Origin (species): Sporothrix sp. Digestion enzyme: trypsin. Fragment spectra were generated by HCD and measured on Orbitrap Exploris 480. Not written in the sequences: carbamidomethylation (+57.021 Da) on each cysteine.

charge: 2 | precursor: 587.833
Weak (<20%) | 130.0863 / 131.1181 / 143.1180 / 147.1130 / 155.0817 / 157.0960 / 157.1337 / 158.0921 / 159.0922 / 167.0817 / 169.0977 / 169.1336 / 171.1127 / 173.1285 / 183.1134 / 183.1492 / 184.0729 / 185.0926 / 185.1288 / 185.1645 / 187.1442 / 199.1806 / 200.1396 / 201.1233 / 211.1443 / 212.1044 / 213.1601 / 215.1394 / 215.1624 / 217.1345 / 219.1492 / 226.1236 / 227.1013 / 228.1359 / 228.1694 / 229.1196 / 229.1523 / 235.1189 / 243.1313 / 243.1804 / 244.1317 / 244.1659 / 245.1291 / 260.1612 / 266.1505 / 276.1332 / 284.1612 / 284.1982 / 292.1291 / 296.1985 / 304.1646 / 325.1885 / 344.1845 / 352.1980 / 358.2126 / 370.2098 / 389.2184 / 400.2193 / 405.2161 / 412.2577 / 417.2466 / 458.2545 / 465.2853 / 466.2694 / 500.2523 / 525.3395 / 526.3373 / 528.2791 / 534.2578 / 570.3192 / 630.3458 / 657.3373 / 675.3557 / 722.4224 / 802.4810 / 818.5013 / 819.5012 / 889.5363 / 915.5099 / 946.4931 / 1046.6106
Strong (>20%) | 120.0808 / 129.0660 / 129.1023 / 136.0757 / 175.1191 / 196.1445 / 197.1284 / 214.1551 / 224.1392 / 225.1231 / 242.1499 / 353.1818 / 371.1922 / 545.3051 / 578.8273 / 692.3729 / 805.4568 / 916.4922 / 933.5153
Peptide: QIQLFQLER
Est. probability: 99%
Other possibilities: none found
Formula: C53H87N15O15
Calculated mass: 1173.6506 Da
Matched intensity: 54%
Bonds covered: 7 of 8
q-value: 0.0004
Observed mass: 1173.651 Da
Marked peaks:
- 120.0808: imm(F)
- 158.0921: y1-NH3
- 175.1191: y1
- 214.1551: a2
- 224.1392: b2-H2O
- 225.1231: b2-NH3
- 226.1236: b2-NH3 isotope
- 242.1499: b2
- 276.1332: int FQ
- 304.1646: y2
- 352.1980: b3-H2O
- 353.1818: b3-NH3
- 370.2098: b3
- 371.1922: int QLE
- 389.2184: int QLF
- 400.2193: y3-NH3
- 417.2466: y3
- 458.2545: y7-H2O++
- 465.2853: b4-H2O
- 466.2694: b4-NH3
- 528.2791: y4-NH3
- 545.3051: y4
- 578.8273: prec-H2O++
- 692.3729: y5
- 805.4568: y6
- 915.5099: y7-H2O
- 916.4922: y7-NH3
- 933.5153: y7